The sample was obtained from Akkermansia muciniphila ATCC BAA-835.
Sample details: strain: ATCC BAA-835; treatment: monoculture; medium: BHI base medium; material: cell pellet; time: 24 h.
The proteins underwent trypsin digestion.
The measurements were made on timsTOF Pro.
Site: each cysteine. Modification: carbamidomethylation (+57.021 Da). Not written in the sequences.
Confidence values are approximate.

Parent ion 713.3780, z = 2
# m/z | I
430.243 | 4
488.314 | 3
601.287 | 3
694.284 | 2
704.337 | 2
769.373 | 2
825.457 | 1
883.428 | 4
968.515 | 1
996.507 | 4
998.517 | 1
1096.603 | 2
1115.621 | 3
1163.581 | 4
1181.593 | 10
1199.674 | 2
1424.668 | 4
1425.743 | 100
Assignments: {"430.243": "y3", "825.457": "y7", "1096.603": "y9", "601.287": "b5", "769.373": "b7", "883.428": "b8", "996.507": "b9", "968.515": "a9", "1425.743": "p"}
Best candidate: TVERDPANLPWK
P(correct): 0.90
Chemical formula: C64H100N18O19; Precursor error: +0.2 ppm; Share of listed intensity explained: 80%; Bond coverage: 5 of 11; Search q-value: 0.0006; Protein match: Glyceraldehyde-3-phosphate dehydrogenase (Amuc_1417, B2UKW7); Neutral mass: 1424.741 Da; Cleavage: one end was not made by the enzyme